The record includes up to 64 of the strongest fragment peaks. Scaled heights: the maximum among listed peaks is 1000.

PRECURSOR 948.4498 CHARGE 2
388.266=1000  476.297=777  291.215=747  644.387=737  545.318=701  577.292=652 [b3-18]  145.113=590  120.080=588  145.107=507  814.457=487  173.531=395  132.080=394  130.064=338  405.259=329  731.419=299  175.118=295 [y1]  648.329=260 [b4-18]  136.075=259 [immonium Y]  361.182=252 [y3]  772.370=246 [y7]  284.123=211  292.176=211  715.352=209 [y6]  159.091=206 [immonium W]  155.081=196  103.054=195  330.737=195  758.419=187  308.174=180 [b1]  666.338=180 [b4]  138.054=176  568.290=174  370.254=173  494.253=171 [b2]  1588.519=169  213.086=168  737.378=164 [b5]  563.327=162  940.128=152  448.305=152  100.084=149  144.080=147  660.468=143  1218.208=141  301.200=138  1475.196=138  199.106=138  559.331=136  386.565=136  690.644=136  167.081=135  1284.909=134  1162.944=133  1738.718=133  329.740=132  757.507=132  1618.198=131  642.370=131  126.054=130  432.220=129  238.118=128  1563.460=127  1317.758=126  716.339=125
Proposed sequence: [iTRAQ4plex]-YWTAANSWGPAWGER, firm, 98%
Modified residues: an iTRAQ 4-plex tag on the N-terminus
Theoretical neutral mass: 1894.8873 Da
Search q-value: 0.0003
Neutral mass: 1894.885 Da
Residues whose order the peaks leave open: T3-A4, N6-W8, P10-W12, G13-E14

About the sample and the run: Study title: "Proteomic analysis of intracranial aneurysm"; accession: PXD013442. Species sampled: Homo sapiens. Sample details: material: brain vessel tissue; groups in itraq mix: control and three intracranial aneurysm subgroups (pooled). Digestion: trypsin. Instrument: LTQ Orbitrap, HCD.